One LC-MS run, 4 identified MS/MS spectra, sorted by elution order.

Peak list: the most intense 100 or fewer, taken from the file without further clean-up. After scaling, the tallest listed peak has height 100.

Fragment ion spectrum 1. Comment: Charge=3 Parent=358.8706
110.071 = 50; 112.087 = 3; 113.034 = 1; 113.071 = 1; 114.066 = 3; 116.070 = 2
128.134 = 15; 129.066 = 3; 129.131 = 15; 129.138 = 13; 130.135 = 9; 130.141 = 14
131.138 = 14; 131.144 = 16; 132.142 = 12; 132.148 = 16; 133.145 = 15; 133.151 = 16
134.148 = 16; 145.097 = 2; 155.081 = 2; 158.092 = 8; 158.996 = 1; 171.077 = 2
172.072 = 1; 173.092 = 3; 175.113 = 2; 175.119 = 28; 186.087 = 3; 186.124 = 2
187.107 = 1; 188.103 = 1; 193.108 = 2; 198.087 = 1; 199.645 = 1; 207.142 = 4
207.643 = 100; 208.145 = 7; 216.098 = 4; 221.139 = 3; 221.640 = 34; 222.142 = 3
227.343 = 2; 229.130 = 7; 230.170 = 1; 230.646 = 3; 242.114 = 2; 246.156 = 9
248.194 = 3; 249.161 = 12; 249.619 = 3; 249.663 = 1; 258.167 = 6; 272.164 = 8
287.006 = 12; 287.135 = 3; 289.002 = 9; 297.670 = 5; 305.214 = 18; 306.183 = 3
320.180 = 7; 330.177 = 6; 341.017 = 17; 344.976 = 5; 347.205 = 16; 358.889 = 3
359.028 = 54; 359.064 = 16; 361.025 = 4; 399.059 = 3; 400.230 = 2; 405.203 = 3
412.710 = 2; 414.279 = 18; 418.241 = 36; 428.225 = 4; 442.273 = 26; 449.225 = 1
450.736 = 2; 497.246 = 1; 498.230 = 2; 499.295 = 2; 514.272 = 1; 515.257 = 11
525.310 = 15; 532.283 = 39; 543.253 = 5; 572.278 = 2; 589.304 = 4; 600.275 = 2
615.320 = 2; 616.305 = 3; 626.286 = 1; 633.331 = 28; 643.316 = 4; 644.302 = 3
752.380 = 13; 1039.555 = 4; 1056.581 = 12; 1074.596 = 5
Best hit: [TMTpro]-HTNATAR
Match confidence: firm
Other possibilities: n/a
Source protein: Actin-related protein 2/3 complex subunit 2 (Arpc2, P85970); Residues the ladder does not order: none
Peaks accounted for: 110.07 [imm. H], 112.09 [imm. R-NH3], 128.13 [tag reporter], 129.13 [tag reporter], 129.14 [tag reporter], 130.14 [tag reporter], 130.14 [tag reporter], 131.14 [tag reporter], 131.14 [tag reporter], 132.14 [tag reporter], 132.15 [tag reporter], 133.15 [tag reporter], 133.15 [tag reporter], 134.15 [tag reporter], 145.10 [internal AT-CO], 155.08 [internal AT-H2O], 158.09 [y1-NH3+], 173.09 [internal AT], 175.12 [y1+], 186.09 [internal NA], 188.10 [internal TN-CO], 198.09 [internal TN-H2O], 216.10 [internal TN], 221.64 [b1++], 222.14 [b1++ 13C], 229.13 [y2-NH3+], 246.16 [y2+], 272.16 [b2++], 287.14 [internal TNA], 305.21 [intact tag], 320.18 [b3-H2O++], 330.18 [y3-NH3+], 347.21 [y3+], 400.23 [y4-H2O+], 414.28 [a1+], 418.24 [y4+], 442.27 [b1+], 514.27 [y5-H2O+], 515.26 [y5-NH3+], 525.31 [b2-H2O+], 532.28 [y5+], 615.32 [y6-H2O+], 616.31 [y6-NH3+], 633.33 [y6+], 1074.60 [precursor+]

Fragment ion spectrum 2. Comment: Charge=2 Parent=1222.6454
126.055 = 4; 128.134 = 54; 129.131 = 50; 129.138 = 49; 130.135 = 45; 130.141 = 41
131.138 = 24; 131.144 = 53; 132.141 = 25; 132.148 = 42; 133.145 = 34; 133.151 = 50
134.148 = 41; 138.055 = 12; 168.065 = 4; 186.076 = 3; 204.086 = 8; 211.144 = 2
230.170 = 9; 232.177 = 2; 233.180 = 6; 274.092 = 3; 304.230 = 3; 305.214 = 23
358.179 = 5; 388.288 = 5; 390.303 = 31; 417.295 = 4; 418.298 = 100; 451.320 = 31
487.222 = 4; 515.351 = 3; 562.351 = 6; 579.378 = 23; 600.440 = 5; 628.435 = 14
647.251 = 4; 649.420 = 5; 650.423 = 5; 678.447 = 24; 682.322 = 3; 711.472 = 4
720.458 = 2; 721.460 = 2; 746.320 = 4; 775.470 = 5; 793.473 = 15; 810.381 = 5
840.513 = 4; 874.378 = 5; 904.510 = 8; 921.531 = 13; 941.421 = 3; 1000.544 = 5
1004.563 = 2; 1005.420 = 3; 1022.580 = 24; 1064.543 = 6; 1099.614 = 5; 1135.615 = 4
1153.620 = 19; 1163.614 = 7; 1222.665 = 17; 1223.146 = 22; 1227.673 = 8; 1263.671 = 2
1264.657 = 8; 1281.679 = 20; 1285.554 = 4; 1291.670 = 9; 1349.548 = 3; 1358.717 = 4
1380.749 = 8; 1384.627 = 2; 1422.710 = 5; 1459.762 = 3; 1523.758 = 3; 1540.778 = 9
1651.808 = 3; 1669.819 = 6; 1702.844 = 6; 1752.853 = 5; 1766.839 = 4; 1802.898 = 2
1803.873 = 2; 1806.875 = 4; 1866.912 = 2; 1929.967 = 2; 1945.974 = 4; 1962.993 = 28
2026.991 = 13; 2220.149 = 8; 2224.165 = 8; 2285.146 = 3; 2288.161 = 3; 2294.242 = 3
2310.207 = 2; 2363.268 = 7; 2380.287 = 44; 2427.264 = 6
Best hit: [TMTpro]-LPLM[Oxidation]EC[Carbamidomethyl]VQMTQDVQK[TMTpro]
Match confidence: firm
Other possibilities: n/a
Source protein: ATP-dependent 6-phosphofructokinase, platelet type (Pfkp, P47860); Residues the ladder does not order: none
Peaks accounted for: 128.13 [tag reporter], 129.13 [tag reporter], 129.14 [tag reporter], 130.14 [tag reporter], 130.14 [tag reporter], 131.14 [tag reporter], 131.14 [tag reporter], 132.14 [tag reporter], 132.15 [tag reporter], 133.15 [tag reporter], 133.15 [tag reporter], 134.15 [tag reporter], 211.14 [internal PL], 305.21 [intact tag], 358.18 [internal PLM[Oxidation]], 390.30 [a1+], 418.30 [b1+], 451.32 [y1+], 487.22 [internal PLM[Oxidation]E], 515.35 [b2+], 562.35 [y2-NH3+], 579.38 [y2+], 600.44 [a3+], 628.44 [b3+], 647.25 [internal PLM[Oxidation]EC[Carbamidomethyl]], 678.45 [y3+], 711.47 [b4-CH4SO+], 746.32 [internal PLM[Oxidation]EC[Carbamidomethyl]V], 775.47 [b4+], 793.47 [y4+], 840.51 [b5-CH4SO+], 904.51 [b5+], 921.53 [y5+], 1000.54 [b6-CH4SO+], 1004.56 [y6-H2O+], 1022.58 [y6+], 1064.54 [b6+], 1099.61 [b7-CH4SO+], 1135.62 [y7-H2O+], 1153.62 [y7+], 1163.61 [b7+], 1227.67 [b8-CH4SO+], 1263.67 [y8-H2O+], 1264.66 [y8-NH3+], 1281.68 [y8+], 1291.67 [b8+], 1358.72 [b9-CH4SO+], 1380.75 [y9+], 1422.71 [b9+], 1459.76 [b10-CH4SO+], 1523.76 [b10+], 1540.78 [y10+], 1651.81 [b11+], 1669.82 [y11+], 1702.84 [b12-CH4SO+], 1752.85 [y12-CH4SO+], 1766.84 [b12+], 1929.97 [b14-CH4SO+], 1962.99 [y14-CH4SO+], 2026.99 [y14+]

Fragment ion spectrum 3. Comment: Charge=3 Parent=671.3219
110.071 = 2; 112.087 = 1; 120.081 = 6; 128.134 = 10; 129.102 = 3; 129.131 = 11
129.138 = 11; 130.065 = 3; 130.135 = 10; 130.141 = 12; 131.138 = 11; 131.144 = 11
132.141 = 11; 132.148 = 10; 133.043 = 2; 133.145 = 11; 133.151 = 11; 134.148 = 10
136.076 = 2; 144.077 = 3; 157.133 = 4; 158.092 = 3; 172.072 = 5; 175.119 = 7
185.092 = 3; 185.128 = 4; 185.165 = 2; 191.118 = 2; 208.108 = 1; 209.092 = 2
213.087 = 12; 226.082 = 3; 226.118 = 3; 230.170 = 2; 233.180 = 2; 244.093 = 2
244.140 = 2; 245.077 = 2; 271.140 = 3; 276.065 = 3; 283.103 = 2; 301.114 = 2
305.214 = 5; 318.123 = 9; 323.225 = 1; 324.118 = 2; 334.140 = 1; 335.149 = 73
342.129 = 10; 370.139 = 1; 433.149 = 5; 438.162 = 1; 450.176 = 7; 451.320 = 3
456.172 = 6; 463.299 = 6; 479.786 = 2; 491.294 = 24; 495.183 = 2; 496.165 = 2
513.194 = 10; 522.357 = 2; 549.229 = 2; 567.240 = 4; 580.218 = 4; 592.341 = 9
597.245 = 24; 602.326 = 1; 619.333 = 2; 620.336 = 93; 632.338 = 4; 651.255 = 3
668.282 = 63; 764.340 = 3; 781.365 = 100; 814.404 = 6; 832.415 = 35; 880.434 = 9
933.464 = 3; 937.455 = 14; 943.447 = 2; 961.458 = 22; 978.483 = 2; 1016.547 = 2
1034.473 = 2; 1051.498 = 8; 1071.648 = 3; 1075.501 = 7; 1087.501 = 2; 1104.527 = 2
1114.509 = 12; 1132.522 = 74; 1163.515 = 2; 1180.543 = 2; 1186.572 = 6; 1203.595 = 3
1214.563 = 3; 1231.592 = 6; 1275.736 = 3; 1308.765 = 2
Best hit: [TMTpro]-WEPDENGVIAFDC[Carbamidomethyl]R
Match confidence: firm
Other possibilities: n/a
Source protein: Voltage-dependent calcium channel subunit alpha-2/delta-3 (Cacna2d3, Q8CFG5); Residues the ladder does not order: P3-D4
Peaks accounted for: 112.09 [imm. R-NH3], 120.08 [imm. F], 128.13 [tag reporter], 129.13 [tag reporter], 129.14 [tag reporter], 130.14 [tag reporter], 130.14 [tag reporter], 131.14 [tag reporter], 131.14 [tag reporter], 132.14 [tag reporter], 132.15 [tag reporter], 133.04 [imm. C(cam)], 133.15 [tag reporter], 133.15 [tag reporter], 134.15 [tag reporter], 144.08 [internal NG-CO], 157.13 [internal IA-CO], 158.09 [y1-NH3+], 172.07 [internal NG], 175.12 [y1+], 185.09 [internal PD-CO], 185.13 [internal IA], 213.09 [internal PD], 226.08 [internal EN-H2O], 244.09 [internal EN], 245.08 [internal DE], 271.14 [internal NGV], 276.07 [internal DC[Carbamidomethyl]], 283.10 [internal ENG-H2O], 301.11 [internal ENG], 305.21 [intact tag], 318.12 [y2-NH3+], 324.12 [internal EPD-H2O], 334.14 [internal AFD], 335.15 [y2+], 342.13 [internal EPD], 433.15 [y3-NH3+], 450.18 [y3+], 456.17 [internal PDEN], 463.30 [a1+], 491.29 [b1+], 513.19 [internal PDENG], 580.22 [y4-NH3+], 592.34 [a2+], 597.25 [y4+], 602.33 [b2-H2O+], 620.34 [b2+], 651.26 [y5-NH3+], 668.28 [y5+], 764.34 [y6-NH3+], 781.37 [y6+], 814.40 [b4-H2O+], 832.42 [b4+], 880.43 [y7+], 933.46 [a5+], 937.46 [y8+], 943.45 [b5-H2O+], 961.46 [b5+], 1034.47 [y9-NH3+], 1051.50 [y9+], 1075.50 [b6+], 1104.53 [a7+], 1114.51 [b7-H2O+], 1132.52 [b7+], 1163.52 [y10-NH3+], 1180.54 [y10+], 1203.60 [a8+], 1214.56 [b8-NH3+], 1231.59 [b8+]

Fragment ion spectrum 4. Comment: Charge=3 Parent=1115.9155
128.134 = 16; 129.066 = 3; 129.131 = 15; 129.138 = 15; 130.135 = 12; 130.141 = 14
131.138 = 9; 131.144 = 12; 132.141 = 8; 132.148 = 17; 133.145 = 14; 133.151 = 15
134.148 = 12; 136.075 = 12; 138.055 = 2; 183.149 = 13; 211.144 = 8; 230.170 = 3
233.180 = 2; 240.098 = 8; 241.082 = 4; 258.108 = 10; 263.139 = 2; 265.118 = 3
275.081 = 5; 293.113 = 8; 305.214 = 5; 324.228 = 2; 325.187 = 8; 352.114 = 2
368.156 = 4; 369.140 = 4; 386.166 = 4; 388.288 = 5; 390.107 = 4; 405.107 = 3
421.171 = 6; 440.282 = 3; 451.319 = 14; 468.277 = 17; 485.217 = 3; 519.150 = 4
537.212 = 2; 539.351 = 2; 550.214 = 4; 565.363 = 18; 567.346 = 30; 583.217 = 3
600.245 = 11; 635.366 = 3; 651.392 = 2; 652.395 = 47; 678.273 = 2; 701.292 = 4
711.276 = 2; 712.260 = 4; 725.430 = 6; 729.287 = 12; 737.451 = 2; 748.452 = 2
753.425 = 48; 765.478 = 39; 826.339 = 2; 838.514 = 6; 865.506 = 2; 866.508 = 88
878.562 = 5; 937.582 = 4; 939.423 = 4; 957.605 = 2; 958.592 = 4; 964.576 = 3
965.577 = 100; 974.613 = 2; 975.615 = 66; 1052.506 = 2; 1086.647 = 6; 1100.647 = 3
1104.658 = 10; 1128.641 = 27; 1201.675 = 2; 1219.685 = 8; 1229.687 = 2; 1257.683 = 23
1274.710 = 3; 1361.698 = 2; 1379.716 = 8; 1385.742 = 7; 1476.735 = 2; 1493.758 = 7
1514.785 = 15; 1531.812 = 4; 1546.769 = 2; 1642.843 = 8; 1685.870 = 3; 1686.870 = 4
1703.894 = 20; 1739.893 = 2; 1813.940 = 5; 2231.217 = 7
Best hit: [TMTpro]-YVWLVYEQEQPLNC[Carbamidomethyl]DEPILSNK[TMTpro]
Match confidence: firm
Other possibilities: n/a
Source protein: Phosphatidylethanolamine-binding protein 1 (Pebp1, P31044); Residues the ladder does not order: none
Peaks accounted for: 128.13 [tag reporter], 129.13 [tag reporter], 129.14 [tag reporter], 130.14 [tag reporter], 130.14 [tag reporter], 131.14 [tag reporter], 131.14 [tag reporter], 132.14 [tag reporter], 132.15 [tag reporter], 133.15 [tag reporter], 133.15 [tag reporter], 134.15 [tag reporter], 136.08 [imm. Y], 183.15 [internal PL-CO], 211.14 [internal PL], 240.10 [internal EQ-H2O], 258.11 [internal EQ], 263.14 [internal VY], 265.12 [internal YE-CO], 275.08 [internal NC[Carbamidomethyl]], 293.11 [internal YE], 305.21 [intact tag], 324.23 [internal PIL], 325.19 [internal PLN], 368.16 [internal QEQ-H2O], 386.17 [internal QEQ], 390.11 [internal NC[Carbamidomethyl]D], 405.11 [internal C[Carbamidomethyl]DE], 421.17 [internal YEQ], 440.28 [a1+], 451.32 [y1+], 468.28 [b1+], 485.22 [internal PLNC[Carbamidomethyl]], 519.15 [internal NC[Carbamidomethyl]DE], 539.35 [a2+], 550.21 [internal YEQE], 565.36 [y2+], 567.35 [b2+], 600.25 [internal PLNC[Carbamidomethyl]D], 635.37 [y3-NH3+], 652.40 [y3+], 725.43 [a3+], 729.29 [internal PLNC[Carbamidomethyl]DE], 748.45 [y4-NH3+], 753.43 [b3+], 765.48 [y4+], 838.51 [a4+], 866.51 [b4+], 878.56 [y5+], 937.58 [a5+], 957.61 [y6-H2O+], 958.59 [y6-NH3+], 965.58 [b5+], 975.62 [y6+], 1086.65 [y7-H2O+], 1100.65 [a6+], 1104.66 [y7+], 1128.64 [b6+], 1201.68 [y8-H2O+], 1219.69 [y8+], 1229.69 [a7+], 1257.68 [b7+], 1361.70 [y9-H2O+], 1379.72 [y9+], 1385.74 [b8+], 1476.74 [y10-NH3+], 1493.76 [y10+], 1514.79 [b9+], 1642.84 [b10+], 1685.87 [y12-H2O+], 1686.87 [y12-NH3+], 1703.89 [y12+], 1739.89 [b11+], 1813.94 [y13-H2O+]

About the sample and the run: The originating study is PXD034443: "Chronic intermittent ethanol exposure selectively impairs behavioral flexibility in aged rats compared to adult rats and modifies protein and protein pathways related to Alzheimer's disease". Source organism: Rattus norvegicus. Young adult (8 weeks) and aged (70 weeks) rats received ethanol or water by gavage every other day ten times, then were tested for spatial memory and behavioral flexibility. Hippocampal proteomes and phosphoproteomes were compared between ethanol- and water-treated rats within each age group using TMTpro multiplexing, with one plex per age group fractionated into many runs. Sample conditions: material: hippocampus; time: aged (70 weeks old at start); tmt mix: ethanol gavage and water gavage rats; fraction: 17. The proteins had been digested by trypsin. The peptides were measured on Q Exactive HF.